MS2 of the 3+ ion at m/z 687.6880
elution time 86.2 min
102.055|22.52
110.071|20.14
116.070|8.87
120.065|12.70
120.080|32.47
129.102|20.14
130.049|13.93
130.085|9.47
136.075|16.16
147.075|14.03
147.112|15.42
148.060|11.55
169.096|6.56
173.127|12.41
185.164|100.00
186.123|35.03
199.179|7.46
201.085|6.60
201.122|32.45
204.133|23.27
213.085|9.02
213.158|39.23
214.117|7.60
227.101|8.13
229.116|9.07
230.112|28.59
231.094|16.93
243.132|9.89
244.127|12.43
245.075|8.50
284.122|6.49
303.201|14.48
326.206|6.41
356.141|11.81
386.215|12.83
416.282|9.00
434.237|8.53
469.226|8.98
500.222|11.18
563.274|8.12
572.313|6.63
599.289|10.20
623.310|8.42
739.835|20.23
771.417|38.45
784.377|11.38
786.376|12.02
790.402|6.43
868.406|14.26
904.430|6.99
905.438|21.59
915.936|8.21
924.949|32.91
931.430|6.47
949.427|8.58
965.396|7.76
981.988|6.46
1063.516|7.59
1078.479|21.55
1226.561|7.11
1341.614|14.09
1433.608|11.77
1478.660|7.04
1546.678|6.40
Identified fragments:
102.055,Imm-E
110.071,Imm-H
129.102,y1-H2O
130.085,y1-NH3
136.075,Imm-Y
147.112,y1
173.127,internal LS-CO
185.164,a2
186.123,y2-H2O
201.122,internal LS
204.133,y2
213.158,b2
227.101,internal EP
243.132,internal EL
303.201,y3
356.141,internal EPE
386.215,y7++
416.282,y4
469.226,internal PEEL
739.835,y12++
771.417,y7
868.406,y15++
915.936,y16-H2O++
924.949,y16++
1063.516,y9
1341.614,y11
1478.660,y12
Interpretation: VILSGIHDYYEPEELVGK
Est. probability: 0.99
Modifications: none
Elemental formula: C95H145N21O30
Calculated mass: 2060.0466 Da
Protein's organism: Blautia producta
Residues the ladder does not order: V1-I2, S4-I6, D8-Y9, Y10-E11, P12-E14

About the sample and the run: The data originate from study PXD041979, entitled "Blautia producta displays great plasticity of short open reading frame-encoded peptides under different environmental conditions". Source organism: Blautia producta ATCC 27340 = DSM 2950. The sample: strain: DSM 2950; genome: CP039126; material: cells; time: exponential phase; medium: YCFA; extract: low-molecular-weight fraction, basic depletion (ACN/TEAB). Protease: trypsin. Fragmentation method: HCD.